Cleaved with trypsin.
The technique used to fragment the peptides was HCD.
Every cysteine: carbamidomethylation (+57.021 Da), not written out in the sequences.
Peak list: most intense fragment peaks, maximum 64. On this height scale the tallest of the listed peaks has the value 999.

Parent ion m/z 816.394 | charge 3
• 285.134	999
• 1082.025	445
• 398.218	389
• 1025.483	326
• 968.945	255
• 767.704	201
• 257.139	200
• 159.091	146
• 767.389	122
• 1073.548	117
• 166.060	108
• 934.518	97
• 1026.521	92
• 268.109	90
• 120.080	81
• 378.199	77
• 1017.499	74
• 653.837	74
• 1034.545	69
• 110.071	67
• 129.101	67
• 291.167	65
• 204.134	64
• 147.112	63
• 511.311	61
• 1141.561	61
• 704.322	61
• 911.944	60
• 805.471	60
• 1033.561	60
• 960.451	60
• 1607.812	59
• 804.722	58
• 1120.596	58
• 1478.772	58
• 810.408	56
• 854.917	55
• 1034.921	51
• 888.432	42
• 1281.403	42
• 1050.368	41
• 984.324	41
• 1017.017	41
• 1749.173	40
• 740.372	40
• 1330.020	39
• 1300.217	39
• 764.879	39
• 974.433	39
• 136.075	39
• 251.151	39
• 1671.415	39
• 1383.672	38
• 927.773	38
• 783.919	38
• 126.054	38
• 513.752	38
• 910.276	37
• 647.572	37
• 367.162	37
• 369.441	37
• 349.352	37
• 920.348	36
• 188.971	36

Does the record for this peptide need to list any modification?
No modifications to list.

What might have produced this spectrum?
FHILNNTEGDWWEARSLSSGK
Probability: 99%

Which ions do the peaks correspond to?
147.112 is y1 | 204.134 is y2 | 291.167 is y3 | 378.199 is y4 | 1120.596 is y10 | 653.837 is y11++ | 854.917 is y15++ | 968.945 is y17++ | 1025.483 is y18++ | 1082.025 is y19++ | 285.134 is b2 | 398.218 is b3 | 511.311 is b4 | 1026.521 is b9 | 513.752 is b9++ | 129.101 is y1-H2O | 1141.561 is y20-H2O++ | 257.139 is a2 | 810.408 is p-H2O+++ | 251.151 is internal HI | 110.071 is immonium H | 120.080 is immonium F | 159.091 is immonium W

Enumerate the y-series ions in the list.
y1, y2, y3, y4, y10, y11, y15, y17, y18 and y19.